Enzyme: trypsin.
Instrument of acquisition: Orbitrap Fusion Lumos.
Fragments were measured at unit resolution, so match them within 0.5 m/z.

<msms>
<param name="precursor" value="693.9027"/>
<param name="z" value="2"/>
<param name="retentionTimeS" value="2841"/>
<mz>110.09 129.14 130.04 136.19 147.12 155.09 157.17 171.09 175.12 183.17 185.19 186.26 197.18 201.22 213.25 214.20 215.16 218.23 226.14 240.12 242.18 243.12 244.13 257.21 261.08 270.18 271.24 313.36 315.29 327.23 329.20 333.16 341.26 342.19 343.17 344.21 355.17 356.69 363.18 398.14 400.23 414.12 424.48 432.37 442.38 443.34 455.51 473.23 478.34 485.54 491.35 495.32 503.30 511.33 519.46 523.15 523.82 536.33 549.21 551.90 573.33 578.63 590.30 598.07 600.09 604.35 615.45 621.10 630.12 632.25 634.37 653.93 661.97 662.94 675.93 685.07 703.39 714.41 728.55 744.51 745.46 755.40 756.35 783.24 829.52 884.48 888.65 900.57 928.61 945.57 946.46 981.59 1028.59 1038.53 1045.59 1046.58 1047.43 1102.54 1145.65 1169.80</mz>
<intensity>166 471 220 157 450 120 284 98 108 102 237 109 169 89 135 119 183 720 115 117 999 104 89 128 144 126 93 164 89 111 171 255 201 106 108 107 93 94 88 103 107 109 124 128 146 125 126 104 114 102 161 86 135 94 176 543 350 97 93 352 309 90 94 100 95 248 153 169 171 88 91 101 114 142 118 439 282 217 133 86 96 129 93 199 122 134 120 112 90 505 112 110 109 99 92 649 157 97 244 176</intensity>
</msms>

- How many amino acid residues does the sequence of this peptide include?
  14 residues in total.

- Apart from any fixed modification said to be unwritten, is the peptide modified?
  Yes. Reportable: carbamidomethylation on K7.

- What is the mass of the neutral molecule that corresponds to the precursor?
  (m/z − 1.00728) × 2 = 1385.791 Da.

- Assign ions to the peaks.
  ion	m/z
y1	147.12
y2	218.23
y3	333.16
y4	432.37
y5	503.30
y6	604.35
y7	703.39
y8	888.65
y9	945.57
y10	1046.58
y10++	523.82
y11	1145.65
y11++	573.33
b3	242.18
b4	341.26
b5	442.38
b9	884.48
y10-H2O	1028.59
b2 or y1-H2O	129.14
precursor-H2O++	685.07
y9 isotope	946.46
y10 isotope	1047.43

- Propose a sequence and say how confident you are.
  GAIVTGK[+57.0215]VTAVDAK
Reliability: fairly high
Other possibilities: n/a

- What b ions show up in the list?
  b3, b4, b5 and b9.

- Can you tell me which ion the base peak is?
  At m/z 242.18 the ion is b3, which denotes the first 3 residues (GAI), charge 1+.

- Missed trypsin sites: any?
  None present.